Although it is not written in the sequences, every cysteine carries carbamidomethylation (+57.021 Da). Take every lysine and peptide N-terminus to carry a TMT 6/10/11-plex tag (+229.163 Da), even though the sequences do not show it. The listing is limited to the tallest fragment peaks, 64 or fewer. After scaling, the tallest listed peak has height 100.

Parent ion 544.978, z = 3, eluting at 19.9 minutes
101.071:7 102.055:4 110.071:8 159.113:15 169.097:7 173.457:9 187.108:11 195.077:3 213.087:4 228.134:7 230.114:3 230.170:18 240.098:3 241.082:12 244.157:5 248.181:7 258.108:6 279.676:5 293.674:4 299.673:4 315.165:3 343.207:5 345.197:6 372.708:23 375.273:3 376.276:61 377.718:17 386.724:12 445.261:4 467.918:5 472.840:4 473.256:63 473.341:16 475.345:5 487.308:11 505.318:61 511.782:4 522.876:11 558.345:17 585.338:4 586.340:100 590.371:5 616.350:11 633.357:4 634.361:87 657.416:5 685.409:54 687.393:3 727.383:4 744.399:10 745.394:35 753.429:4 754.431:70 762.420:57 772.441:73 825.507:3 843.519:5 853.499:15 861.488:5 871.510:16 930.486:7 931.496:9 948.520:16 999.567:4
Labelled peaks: 376.276 y1 | 505.318 y2 | 634.361 y3 | 762.420 y4 | 861.488 y5 | 948.520 y6 | 345.197 b1 | 473.256 b2 | 586.340 b3 | 685.409 b4 | 772.441 b5 | 871.510 b6 | 999.567 b7 | 487.308 y2-H2O | 244.157 y2-H2O++ | 616.350 y3-H2O | 745.394 y4-NH3 | 372.708 y4-H2O++ | 931.496 y6-NH3 | 754.431 b5-H2O | 853.499 b6-H2O | 445.261 a2 | 558.345 a3 | 657.416 a4 | 843.519 a6 | 159.113 int VS-CO | 169.097 int VS-H2O | 187.108 int VS | 228.134 int VQ | 230.114 int QE-CO | 240.098 int QE-H2O | 258.108 int QE | 315.165 int SVQ | 101.071 immonium Q | 102.055 immonium E | 230.170 tag ion
Matches: {"DQIVSVQEEK": "99%"}
Modified residues: only the fixed ones
Elemental formula: C65[13C]8H123N15[15N]2O24
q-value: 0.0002
Protein: Shootin-1 (SHTN1, A0MZ66)
Precursor neutral mass: 1631.912 Da
Residues whose order the peaks leave open: none

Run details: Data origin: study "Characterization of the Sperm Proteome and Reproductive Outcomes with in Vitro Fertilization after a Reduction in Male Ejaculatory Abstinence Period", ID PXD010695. The sample originates from Homo sapiens. Experimental condition: material: sperm from semen; clinical group: normal. Digest: trypsin. Run on Orbitrap Fusion, fragmented with HCD.